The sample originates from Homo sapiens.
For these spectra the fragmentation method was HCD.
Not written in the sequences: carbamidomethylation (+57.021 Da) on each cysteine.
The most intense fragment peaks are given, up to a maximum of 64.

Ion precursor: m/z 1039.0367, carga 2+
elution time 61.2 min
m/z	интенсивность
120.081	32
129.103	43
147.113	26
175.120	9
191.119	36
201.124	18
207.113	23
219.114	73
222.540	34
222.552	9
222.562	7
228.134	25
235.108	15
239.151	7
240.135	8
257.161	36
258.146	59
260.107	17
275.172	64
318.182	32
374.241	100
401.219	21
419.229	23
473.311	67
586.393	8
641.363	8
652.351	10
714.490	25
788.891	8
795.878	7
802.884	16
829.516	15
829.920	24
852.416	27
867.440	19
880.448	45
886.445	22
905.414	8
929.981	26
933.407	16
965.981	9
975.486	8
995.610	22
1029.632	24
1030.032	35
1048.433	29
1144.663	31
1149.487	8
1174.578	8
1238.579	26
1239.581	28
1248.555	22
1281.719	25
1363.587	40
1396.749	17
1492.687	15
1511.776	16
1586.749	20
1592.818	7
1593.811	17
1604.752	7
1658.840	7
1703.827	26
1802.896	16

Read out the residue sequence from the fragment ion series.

Precursor (2+) at m/z 1039.0367: neutral mass 2076.059 Da.

Beginning at water plus a proton (19.018), read the y ions from the C-terminus:
y1 147.113: +128.095 = K
y2 275.172: +128.059 = Q
y3 374.241: +99.069 = V
y4 473.311: +99.070 = V
y5 586.393: +113.082 = L/I
y6 714.490: +128.097 = K
y7 829.516: +115.026 = D
y9 1029.632: +200.116 = a gap that fits L/I + S, or T + V (order open)
y10 1144.663: +115.031 = D
y11 1281.719: +137.056 = H
y12 1396.749: +115.030 = D
y13 1511.776: +115.027 = D
y14 1658.840: +147.064 = F
Step from the last y ion to MH+: 418.23 = a gap of unknown composition

b ions read from the N-terminal end; the starting point is a proton (1.007):
b2 219.114: +218.107 = a gap that fits A + F (order open)
b3 318.182: +99.068 = V
b4 419.229: +101.047 = T
b(n) 933.407: +514.178 = a gap of unknown composition
b(n) 1048.433: +115.026 = D
b(n) 1149.487: +101.054 = T
b(n) 1248.555: +99.068 = V
b(n) 1363.587: +115.032 = D
b(n) 1604.752: +241.165 = a gap that fits K + L/I (order open)
b(n) 1703.827: +99.075 = V
b(n) 1802.896: +99.069 = V
Taking water and the last b ion from MH+ leaves 256.16 = a gap that fits K + Q (order open)

That gives <218.107>VTFDDHDTVDKLVVQK; these steps do not settle the rest. I and L are not distinguished.

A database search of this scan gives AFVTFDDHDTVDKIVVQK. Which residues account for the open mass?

The gap of 218.107 is AF, calculated 218.106.
Total: 2076.053 Da calculated, 2076.059 Da from the precursor.

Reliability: 99%
Assigned peaks:
immonium F 120.081
y1-H2O 129.103
y1 147.113
a2 191.119
internal-VT 201.124
b2 219.114
internal-VQ 228.134
y2-H2O 257.161
y2-NH3 258.146
y2 275.172
b3 318.182
y3 374.241
b4-H2O 401.219
b4 419.229
y4 473.311
y5 586.393
y11²⁺ 641.363
y6 714.490
b14²⁺ 802.884
y7 829.516
y14²⁺ 829.920
b15²⁺ 852.416
y15²⁺ 880.448
a8 905.414
y16²⁺ 929.981
b8 933.407
b17²⁺ 965.981
y9 1029.632
parent-H2O²⁺ 1030.032
b9 1048.433
y10 1144.663
b10 1149.487
b11 1248.555
y11 1281.719
b12 1363.587
y12 1396.749
y13 1511.776
b14-H2O 1586.749
b14 1604.752
y14 1658.840
b15 1703.827
b16 1802.896